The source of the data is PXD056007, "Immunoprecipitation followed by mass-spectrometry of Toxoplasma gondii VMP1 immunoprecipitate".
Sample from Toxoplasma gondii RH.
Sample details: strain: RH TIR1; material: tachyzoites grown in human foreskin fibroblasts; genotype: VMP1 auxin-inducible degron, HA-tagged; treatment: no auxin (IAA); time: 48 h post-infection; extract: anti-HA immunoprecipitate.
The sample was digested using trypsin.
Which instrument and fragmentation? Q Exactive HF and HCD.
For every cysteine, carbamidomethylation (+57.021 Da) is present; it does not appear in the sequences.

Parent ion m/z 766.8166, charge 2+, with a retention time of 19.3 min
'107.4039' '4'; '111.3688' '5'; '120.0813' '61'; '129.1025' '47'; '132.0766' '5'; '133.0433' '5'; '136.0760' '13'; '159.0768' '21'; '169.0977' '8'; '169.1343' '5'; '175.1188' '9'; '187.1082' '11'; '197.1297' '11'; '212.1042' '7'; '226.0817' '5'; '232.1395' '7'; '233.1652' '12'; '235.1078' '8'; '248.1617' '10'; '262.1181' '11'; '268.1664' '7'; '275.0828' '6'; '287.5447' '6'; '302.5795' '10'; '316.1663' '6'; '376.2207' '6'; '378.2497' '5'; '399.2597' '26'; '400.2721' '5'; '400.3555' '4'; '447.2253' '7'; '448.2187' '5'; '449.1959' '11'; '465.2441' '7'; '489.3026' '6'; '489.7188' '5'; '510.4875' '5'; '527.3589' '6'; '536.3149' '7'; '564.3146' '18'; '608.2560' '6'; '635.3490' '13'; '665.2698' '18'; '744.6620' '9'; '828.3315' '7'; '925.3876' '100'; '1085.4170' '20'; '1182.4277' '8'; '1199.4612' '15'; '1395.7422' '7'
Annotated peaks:
mz,ion
120.0813,imm(F)
133.0433,imm(C(cam))
136.0760,imm(Y)
169.0977,b2-H2O
175.1188,y1
187.1082,b2
235.1078,internal SF
262.1181,internal FN
275.0828,internal NC
316.1663,b3-H2O
448.2187,b4
449.1959,y3
608.2560,b5
665.2698,y5
828.3315,y6
925.3876,y7
1085.4170,y8
1182.4277,y9-NH3
1199.4612,y9
Sequence: VSFNCPYSENCR
Confidence: confident, 99%
Modified residues: only the fixed ones | Error: +0.2 ppm | Explained intensity: 52% | Backbone bonds with an ion: 8 of 11 | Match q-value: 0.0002 | Measured neutral mass: 1531.619 Da | Stretches of unproven order: V1-S2, S8-E9, N10-C11